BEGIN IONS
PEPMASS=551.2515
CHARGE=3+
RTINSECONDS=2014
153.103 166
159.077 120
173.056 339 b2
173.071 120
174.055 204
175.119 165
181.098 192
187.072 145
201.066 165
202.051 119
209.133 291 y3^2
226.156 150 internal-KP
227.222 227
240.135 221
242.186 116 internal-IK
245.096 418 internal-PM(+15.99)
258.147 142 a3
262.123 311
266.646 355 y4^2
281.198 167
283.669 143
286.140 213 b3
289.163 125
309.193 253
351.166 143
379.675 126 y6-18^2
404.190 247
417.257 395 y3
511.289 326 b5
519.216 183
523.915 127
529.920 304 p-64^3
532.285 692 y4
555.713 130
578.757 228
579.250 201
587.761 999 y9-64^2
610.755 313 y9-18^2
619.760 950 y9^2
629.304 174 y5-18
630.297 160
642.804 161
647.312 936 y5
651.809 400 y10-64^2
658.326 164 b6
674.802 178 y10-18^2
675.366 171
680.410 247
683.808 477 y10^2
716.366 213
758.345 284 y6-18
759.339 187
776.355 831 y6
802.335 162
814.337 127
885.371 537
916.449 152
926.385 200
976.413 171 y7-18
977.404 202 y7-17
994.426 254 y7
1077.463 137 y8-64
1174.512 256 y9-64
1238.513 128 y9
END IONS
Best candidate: DGIKPM(+15.99)W(+31.99)EDDRNK (85%) / DGIKP(+15.99)MW(+31.99)EDDRNK (5%)
The site of the modification is ambiguous.
Modifications: oxidation on M6 and dioxidation on W7
Calculated monoisotopic mass: 1650.7308 Da
Error: +1.1 ppm
Backbone bonds with an ion: 9 of 12
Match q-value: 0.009
Source protein: Eukaryotic translation initiation factor 4E family member 1c isoform X1 (eif4e1c, A0AC58H109)
Position in protein: 109-121
Observed mass: 1650.733 Da
Order taken from the database: D1-G2, R11-K13

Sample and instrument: The sample comes from Danio rerio. The protease used was trypsin. The peptide ions were fragmented by HCD.